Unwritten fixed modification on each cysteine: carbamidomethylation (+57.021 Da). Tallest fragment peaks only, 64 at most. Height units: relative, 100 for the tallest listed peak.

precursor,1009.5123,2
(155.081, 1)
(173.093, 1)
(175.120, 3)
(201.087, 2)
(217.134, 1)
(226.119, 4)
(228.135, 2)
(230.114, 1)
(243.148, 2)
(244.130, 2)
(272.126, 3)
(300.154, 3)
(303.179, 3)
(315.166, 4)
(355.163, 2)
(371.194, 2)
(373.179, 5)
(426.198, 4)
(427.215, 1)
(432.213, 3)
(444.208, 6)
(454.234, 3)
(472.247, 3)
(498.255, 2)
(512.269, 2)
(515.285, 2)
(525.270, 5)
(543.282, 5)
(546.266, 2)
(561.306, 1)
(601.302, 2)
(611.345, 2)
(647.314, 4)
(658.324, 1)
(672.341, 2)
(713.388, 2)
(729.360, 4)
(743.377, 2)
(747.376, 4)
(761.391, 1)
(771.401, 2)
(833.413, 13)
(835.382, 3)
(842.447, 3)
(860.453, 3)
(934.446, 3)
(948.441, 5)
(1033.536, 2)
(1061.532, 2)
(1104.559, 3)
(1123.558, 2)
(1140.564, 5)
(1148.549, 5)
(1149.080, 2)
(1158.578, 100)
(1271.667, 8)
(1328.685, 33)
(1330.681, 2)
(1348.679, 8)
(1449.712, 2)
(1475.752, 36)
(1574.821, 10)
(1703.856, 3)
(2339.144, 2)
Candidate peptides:
1) ATAAEVFGLPLDSVTNEQR 99%
Modified residues: none
Chemical formula: C87H140N24O31
Calculated monoisotopic mass: 2017.0116 Da
Precursor error: -0.8 ppm
Intensity explained: 80%
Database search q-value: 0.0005
Source protein: DNA polymerase I (polA, A0A330G2H9)
Measured neutral mass: 2017.010 Da
Order not fixed by the main ion series: A1-T2, S13-V14, N16-E17
Marked peaks: {"y1 +R": 175.12, "y2 +Q": 303.18, "y4 +NE": 546.27, "y5 +T": 647.31, "y7 +SV": 833.41, "y8 +D": 948.44, "y9 +L": 1061.53, "y10 +P": 1158.58, "y11 +L": 1271.67, "y12 +G": 1328.69, "y13 +F": 1475.75, "y14 +V": 1574.82, "y15 +E": 1703.86, "b2 +AT": 173.09, "b3 +A": 244.13, "b4 +A": 315.17, "b5 +E": 444.21, "b6 +V": 543.28, "b8 +FG": 747.38, "b9 +L": 860.45, "y10-H2O": 1140.56, "b2-H2O": 155.08, "b3-H2O": 226.12, "b5-H2O": 426.20, "b6-H2O": 525.27, "b7-H2O": 672.34, "b8-H2O": 729.36, "b9-H2O": 842.45, "a6": 515.29, "internal AE": 201.09, "internal AAE": 272.13, "internal AEV": 300.15, "internal AAEV": 371.19, "internal PLDSV": 512.27}

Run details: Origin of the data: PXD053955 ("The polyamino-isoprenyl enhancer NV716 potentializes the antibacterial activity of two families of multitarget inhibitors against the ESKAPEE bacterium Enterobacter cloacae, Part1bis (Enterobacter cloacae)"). Biological source: Enterobacter cloacae. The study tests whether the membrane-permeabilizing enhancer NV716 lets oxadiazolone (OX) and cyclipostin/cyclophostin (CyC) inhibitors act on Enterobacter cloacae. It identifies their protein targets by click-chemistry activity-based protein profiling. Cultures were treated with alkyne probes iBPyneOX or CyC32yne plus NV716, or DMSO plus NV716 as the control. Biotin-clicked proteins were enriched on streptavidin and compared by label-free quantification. The proteins underwent trypsin digestion. Instrument used: Q Exactive Plus. Where isotope peaks gave a fragment's charge, it was converted to its singly charged m/z.